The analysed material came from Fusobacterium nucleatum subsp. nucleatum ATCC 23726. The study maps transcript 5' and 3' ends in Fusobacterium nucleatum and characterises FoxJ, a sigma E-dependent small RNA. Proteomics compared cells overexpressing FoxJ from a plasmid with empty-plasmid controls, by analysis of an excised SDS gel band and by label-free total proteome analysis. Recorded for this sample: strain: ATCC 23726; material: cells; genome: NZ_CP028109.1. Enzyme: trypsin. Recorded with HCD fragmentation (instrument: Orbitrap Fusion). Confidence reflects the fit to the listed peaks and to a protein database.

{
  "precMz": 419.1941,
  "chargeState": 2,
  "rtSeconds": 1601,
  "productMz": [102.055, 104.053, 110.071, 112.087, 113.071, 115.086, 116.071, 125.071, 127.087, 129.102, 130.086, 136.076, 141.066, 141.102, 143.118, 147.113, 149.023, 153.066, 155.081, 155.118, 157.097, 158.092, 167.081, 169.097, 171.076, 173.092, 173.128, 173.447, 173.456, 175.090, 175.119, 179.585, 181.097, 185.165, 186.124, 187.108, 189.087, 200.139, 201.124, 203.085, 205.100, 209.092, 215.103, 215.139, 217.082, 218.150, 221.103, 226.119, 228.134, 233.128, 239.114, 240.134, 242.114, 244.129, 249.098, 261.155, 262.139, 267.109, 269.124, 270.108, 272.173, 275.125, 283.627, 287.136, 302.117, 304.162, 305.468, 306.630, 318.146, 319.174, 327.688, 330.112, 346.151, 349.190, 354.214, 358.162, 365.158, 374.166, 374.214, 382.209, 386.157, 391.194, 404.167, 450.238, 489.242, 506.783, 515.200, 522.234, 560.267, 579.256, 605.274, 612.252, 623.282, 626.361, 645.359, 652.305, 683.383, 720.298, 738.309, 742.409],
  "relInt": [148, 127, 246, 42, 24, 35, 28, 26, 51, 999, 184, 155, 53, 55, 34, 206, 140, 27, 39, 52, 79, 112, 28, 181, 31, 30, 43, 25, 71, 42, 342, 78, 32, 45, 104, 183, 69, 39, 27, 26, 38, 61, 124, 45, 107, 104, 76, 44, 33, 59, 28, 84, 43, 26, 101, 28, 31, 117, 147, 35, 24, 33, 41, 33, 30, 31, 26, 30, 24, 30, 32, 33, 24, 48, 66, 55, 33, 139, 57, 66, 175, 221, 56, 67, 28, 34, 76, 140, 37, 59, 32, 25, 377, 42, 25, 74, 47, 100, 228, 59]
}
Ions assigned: y1 +R = 175.119; y2 +E = 304.162; y3 +S = 391.194; y4 +M = 522.234; y5 +T = 623.282; y6 +D = 738.309; b2 +VD = 215.103; y1-NH3 = 158.092; y2-NH3 = 287.136; y3-NH3 = 374.166; y5-H2O = 605.274; y6-H2O = 720.298; a2 = 187.108; imm(E) = 102.055; imm(M) = 104.053; imm(R-NH3) = 112.087
Sequences that fit:
  VDTMSER (99%)
Molecular formula: C32H56N10O14S
Monoisotopic mass: 836.3698 Da
Precursor error: +4.6 ppm
Share of listed intensity explained: 29%
Cleavages seen: 6 of 6
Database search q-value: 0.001
Taxon: Fusobacterium nucleatum
Precursor neutral mass: 836.374 Da
Order taken from the database: none